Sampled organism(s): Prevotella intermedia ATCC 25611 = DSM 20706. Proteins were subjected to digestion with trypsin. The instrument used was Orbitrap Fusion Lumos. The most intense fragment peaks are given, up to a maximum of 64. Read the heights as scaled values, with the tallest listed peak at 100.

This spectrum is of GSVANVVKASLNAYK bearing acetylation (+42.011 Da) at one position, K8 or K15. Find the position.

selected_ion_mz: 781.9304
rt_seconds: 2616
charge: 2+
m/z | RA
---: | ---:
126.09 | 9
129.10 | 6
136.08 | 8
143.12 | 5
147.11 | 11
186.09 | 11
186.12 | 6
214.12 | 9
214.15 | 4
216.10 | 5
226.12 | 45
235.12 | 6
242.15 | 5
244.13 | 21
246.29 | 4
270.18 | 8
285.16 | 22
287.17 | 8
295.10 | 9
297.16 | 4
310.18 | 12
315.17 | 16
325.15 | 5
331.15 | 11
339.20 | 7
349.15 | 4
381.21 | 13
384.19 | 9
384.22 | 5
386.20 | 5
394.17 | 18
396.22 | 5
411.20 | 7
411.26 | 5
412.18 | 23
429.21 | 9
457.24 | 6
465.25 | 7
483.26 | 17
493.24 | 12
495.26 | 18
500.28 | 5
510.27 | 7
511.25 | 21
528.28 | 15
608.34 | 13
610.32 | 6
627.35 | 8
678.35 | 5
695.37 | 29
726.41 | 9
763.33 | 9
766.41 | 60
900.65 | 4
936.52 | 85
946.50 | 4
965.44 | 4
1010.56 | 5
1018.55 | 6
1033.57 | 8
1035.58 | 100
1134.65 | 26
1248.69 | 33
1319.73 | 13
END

The assignment to K8 agrees with y4 at 495.26, y6 at 695.37 and y7 at 766.41, while the assignment to K15 does not. GSVANVVK[Acetyl]ASLNAYK, with K8 as the site.

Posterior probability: 90%
Interpreted peaks: [(126.09, "imm. K(ac)-17"), (129.10, "y1-18"), (136.08, "imm. Y"), (143.12, "imm. K(ac)"), (147.11, "y1"), (186.09, "AN internal"), (186.12, "NV-28 internal"), (214.12, "NV internal"), (214.15, "K[Acetyl]A-28 internal"), (226.12, "b3-18"), (242.15, "K[Acetyl]A internal"), (244.13, "b3"), (270.18, "VK[Acetyl] internal"), (285.16, "VAN internal"), (287.17, "a4"), (297.16, "b4-18"), (310.18, "y2"), (315.17, "b4"), (349.15, "NAY internal"), (381.21, "y3"), (384.22, "VANV internal"), (386.20, "ASLN internal"), (411.20, "b5-18"), (412.18, "b5-17"), (429.21, "b5"), (495.26, "y4"), (500.28, "a6"), (510.27, "b6-18"), (511.25, "b6-17"), (528.28, "b6"), (608.34, "y5"), (610.32, "b7-17"), (627.35, "b7"), (678.35, "y6-17"), (695.37, "y6"), (766.41, "y7"), (936.52, "y8"), (1018.55, "y9-17"), (1035.58, "y9"), (1134.65, "y10"), (1248.69, "y11"), (1319.73, "y12")]